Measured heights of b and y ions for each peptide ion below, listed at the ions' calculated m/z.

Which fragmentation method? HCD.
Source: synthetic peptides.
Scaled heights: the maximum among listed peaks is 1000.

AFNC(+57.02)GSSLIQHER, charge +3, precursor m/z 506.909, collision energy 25
MZ:175.119, rel:34, assignment:y1
MZ:219.113, rel:156, assignment:b2
MZ:304.162, rel:22, assignment:y2
MZ:333.156, rel:19, assignment:b3
MZ:441.220, rel:49, assignment:y3
MZ:441.743, rel:10, assignment:y7^2
MZ:485.259, rel:39, assignment:y8^2
MZ:513.770, rel:261, assignment:y9^2
MZ:569.279, rel:95, assignment:y4
MZ:593.785, rel:339, assignment:y10^2
MZ:650.807, rel:1000, assignment:y11^2
MZ:682.363, rel:67, assignment:y5
MZ:724.341, rel:68, assignment:y12^2
MZ:837.356, rel:8, assignment:b8
MZ:882.479, rel:24, assignment:y7
MZ:969.511, rel:21, assignment:y8
MZ:1026.533, rel:66, assignment:y9

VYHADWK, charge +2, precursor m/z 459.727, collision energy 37
MZ:147.113, rel:393, assignment:y1
MZ:263.139, rel:32, assignment:b2
MZ:328.661, rel:304, assignment:y5^2
MZ:333.192, rel:1000, assignment:y2
MZ:400.198, rel:320, assignment:b3
MZ:410.193, rel:47, assignment:y6^2
MZ:448.219, rel:228, assignment:y3
MZ:471.235, rel:42, assignment:b4
MZ:519.256, rel:348, assignment:y4
MZ:586.262, rel:123, assignment:b5
MZ:656.315, rel:290, assignment:y5
MZ:819.378, rel:76, assignment:y6

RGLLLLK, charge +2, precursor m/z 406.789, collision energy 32
MZ:147.113, rel:468, assignment:y1
MZ:214.130, rel:4, assignment:b2
MZ:220.653, rel:8, assignment:b4^2
MZ:260.197, rel:174, assignment:y2
MZ:277.195, rel:5, assignment:b5^2
MZ:300.228, rel:2, assignment:y5^2
MZ:327.214, rel:73, assignment:b3
MZ:373.281, rel:19, assignment:y3
MZ:440.298, rel:602, assignment:b4
MZ:486.365, rel:4, assignment:y4
MZ:553.382, rel:1000, assignment:b5
MZ:599.449, rel:2, assignment:y5
MZ:656.471, rel:8, assignment:y6
MZ:666.466, rel:249, assignment:b6

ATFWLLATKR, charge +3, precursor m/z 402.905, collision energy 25
MZ:173.092, rel:316, assignment:b2
MZ:175.119, rel:90, assignment:y1
MZ:238.153, rel:20, assignment:y4^2
MZ:294.695, rel:60, assignment:y5^2
MZ:303.214, rel:25, assignment:y2
MZ:320.160, rel:10, assignment:b3
MZ:351.237, rel:229, assignment:y6^2
MZ:404.262, rel:138, assignment:y3
MZ:444.277, rel:633, assignment:y7^2
MZ:475.299, rel:435, assignment:y4
MZ:506.240, rel:10, assignment:b4
MZ:517.811, rel:1000, assignment:y8^2
MZ:568.335, rel:271, assignment:y9^2
MZ:588.383, rel:670, assignment:y5
MZ:701.467, rel:712, assignment:y6
MZ:887.546, rel:143, assignment:y7

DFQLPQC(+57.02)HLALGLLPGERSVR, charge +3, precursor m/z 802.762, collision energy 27
MZ:175.119, rel:13, assignment:y1
MZ:259.164, rel:7, assignment:y4^2
MZ:263.103, rel:58, assignment:b2
MZ:391.161, rel:254, assignment:b3
MZ:400.722, rel:15, assignment:y7^2
MZ:457.264, rel:6, assignment:y8^2
MZ:504.245, rel:64, assignment:b4
MZ:513.806, rel:3, assignment:y9^2
MZ:517.320, rel:3, assignment:y4
MZ:542.317, rel:11, assignment:y10^2
MZ:598.859, rel:9, assignment:y11^2
MZ:601.298, rel:3, assignment:b5
MZ:634.378, rel:21, assignment:y12^2
MZ:690.840, rel:4, assignment:b12^2
MZ:690.920, rel:18, assignment:y13^2
MZ:747.382, rel:2, assignment:b13^2
MZ:759.449, rel:36, assignment:y14^2
MZ:800.437, rel:13, assignment:y7
MZ:839.464, rel:45, assignment:y15^2
MZ:889.387, rel:2, assignment:b7
MZ:903.494, rel:27, assignment:y16^2
MZ:952.020, rel:1000, assignment:y17^2
MZ:1008.562, rel:126, assignment:y18^2
MZ:1026.446, rel:3, assignment:b8
MZ:1072.591, rel:27, assignment:y19^2
MZ:1083.627, rel:3, assignment:y10
MZ:1116.583, rel:2, assignment:b20^2
MZ:1139.530, rel:3, assignment:b9
MZ:1210.567, rel:3, assignment:b10
MZ:1323.651, rel:2, assignment:b11
MZ:1493.757, rel:2, assignment:b13
MZ:1606.841, rel:2, assignment:b14

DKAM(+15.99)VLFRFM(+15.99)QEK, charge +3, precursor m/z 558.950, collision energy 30
MZ:147.113, rel:432, assignment:y1
MZ:244.129, rel:251, assignment:b2
MZ:315.166, rel:88, assignment:b3
MZ:404.214, rel:33, assignment:y3
MZ:462.202, rel:35, assignment:b4
MZ:489.266, rel:26, assignment:b8^2
MZ:557.789, rel:74, assignment:y8^2
MZ:561.270, rel:63, assignment:b5
MZ:607.324, rel:184, assignment:y9^2
MZ:674.354, rel:62, assignment:b6
MZ:680.841, rel:271, assignment:y10^2
MZ:700.347, rel:47, assignment:b11^2
MZ:716.360, rel:1000, assignment:y11^2
MZ:764.868, rel:99, assignment:b12^2

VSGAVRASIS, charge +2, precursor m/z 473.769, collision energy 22
MZ:106.050, rel:153, assignment:y1
MZ:187.108, rel:643, assignment:b2
MZ:219.134, rel:99, assignment:y2
MZ:244.129, rel:44, assignment:b3
MZ:306.166, rel:18, assignment:y3
MZ:315.166, rel:144, assignment:b4
MZ:321.190, rel:11, assignment:b7^2
MZ:352.208, rel:4, assignment:y7^2
MZ:364.706, rel:178, assignment:b8^2
MZ:377.203, rel:18, assignment:y4
MZ:380.719, rel:39, assignment:y8^2
MZ:414.235, rel:48, assignment:b5
MZ:421.248, rel:228, assignment:b9^2
MZ:424.235, rel:148, assignment:y9^2
MZ:533.304, rel:137, assignment:y5
MZ:570.336, rel:45, assignment:b6
MZ:632.373, rel:218, assignment:y6
MZ:641.373, rel:37, assignment:b7
MZ:703.410, rel:64, assignment:y7
MZ:728.405, rel:256, assignment:b8
MZ:760.431, rel:1000, assignment:y8
MZ:841.489, rel:182, assignment:b9
MZ:847.463, rel:664, assignment:y9

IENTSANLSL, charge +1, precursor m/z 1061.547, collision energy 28
MZ:219.134, rel:121, assignment:y2
MZ:243.134, rel:722, assignment:b2
MZ:332.218, rel:69, assignment:y3
MZ:357.177, rel:621, assignment:b3
MZ:458.225, rel:452, assignment:b4
MZ:545.257, rel:233, assignment:b5
MZ:616.294, rel:294, assignment:b6
MZ:730.337, rel:870, assignment:b7
MZ:843.421, rel:1000, assignment:b8
MZ:930.453, rel:78, assignment:b9

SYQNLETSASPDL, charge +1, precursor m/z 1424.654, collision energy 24
MZ:344.182, rel:119, assignment:y3
MZ:431.214, rel:42, assignment:y4
MZ:589.283, rel:67, assignment:y6
MZ:606.288, rel:162, assignment:b5
MZ:690.330, rel:242, assignment:y7
MZ:735.331, rel:192, assignment:b6
MZ:819.373, rel:258, assignment:y8
MZ:836.378, rel:231, assignment:b7
MZ:923.411, rel:157, assignment:b8
MZ:932.457, rel:43, assignment:y9
MZ:994.448, rel:339, assignment:b9
MZ:1081.480, rel:1000, assignment:b10
MZ:1174.559, rel:54, assignment:y11
MZ:1293.559, rel:75, assignment:b12